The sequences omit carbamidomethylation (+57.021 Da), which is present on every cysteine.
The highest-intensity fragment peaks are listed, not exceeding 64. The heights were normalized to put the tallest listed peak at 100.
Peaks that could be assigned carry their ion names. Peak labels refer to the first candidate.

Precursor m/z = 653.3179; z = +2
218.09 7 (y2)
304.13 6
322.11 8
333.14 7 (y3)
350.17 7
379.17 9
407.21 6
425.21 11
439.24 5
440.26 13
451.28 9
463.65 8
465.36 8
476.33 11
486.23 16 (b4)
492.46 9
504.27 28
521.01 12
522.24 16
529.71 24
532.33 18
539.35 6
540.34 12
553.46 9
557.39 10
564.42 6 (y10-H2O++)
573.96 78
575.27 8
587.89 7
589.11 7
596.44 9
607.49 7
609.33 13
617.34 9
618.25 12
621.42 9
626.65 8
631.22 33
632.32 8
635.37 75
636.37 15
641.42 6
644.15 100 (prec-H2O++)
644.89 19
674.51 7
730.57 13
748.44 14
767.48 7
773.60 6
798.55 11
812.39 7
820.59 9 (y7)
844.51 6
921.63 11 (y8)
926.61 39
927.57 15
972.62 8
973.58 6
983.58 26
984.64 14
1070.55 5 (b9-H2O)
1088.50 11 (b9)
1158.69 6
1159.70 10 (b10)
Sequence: CSHTFNLLDAK, 98%
Mods: only the fixed ones
Backbone bonds with an ion: 5 of 10
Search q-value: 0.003
Taxon: Bacillus subtilis
Observed mass: 1304.621 Da

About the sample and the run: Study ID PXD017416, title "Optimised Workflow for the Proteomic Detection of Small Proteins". Material from Bacillus subtilis subsp. subtilis str. 168 was analysed. The sample: strain: 168 trp+; material: cells; extract: trypsin digest; method: LTQ Orbitrap Elite, CID. Protease used: trypsin. Acquired with CID fragmentation. Fragment masses are of low resolution, good to about 0.5 m/z.